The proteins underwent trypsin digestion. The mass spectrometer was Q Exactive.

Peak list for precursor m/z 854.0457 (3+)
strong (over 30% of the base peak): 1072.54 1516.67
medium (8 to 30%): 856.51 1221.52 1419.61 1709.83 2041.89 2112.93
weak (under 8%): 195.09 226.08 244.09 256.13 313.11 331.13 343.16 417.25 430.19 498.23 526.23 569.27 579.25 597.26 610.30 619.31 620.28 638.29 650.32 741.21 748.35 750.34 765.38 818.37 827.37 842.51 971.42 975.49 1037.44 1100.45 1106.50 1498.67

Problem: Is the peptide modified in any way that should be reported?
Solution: No reportable modification.

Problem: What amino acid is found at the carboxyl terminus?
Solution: The residue is arginine (R).

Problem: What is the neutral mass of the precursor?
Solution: 2559.115 Da, the result of (m/z minus 1.00728) times 3.

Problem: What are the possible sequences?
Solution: {"SSSSVATSEAHPPTPSSSDESDLER": "99%"}

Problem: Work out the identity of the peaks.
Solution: b3-H2O at 244.09, b4-H2O at 331.13, y3 at 417.25, b5-H2O at 430.19, y5 at 619.31, b7 at 620.28, y6 at 748.35, y14-NH3++ at 750.34, y15-H2O++ at 818.37, y15++ at 827.37, b20++ at 971.42, y9 at 1037.44, y21++ at 1106.50, y11 at 1221.52, y13 at 1419.61, y14-H2O at 1498.67, y14 at 1516.67, y19 at 2041.89, y20 at 2112.93

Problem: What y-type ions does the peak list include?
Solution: y3, y5, y6, y9, y11, y13, y14, y15, y19, y20 and y21.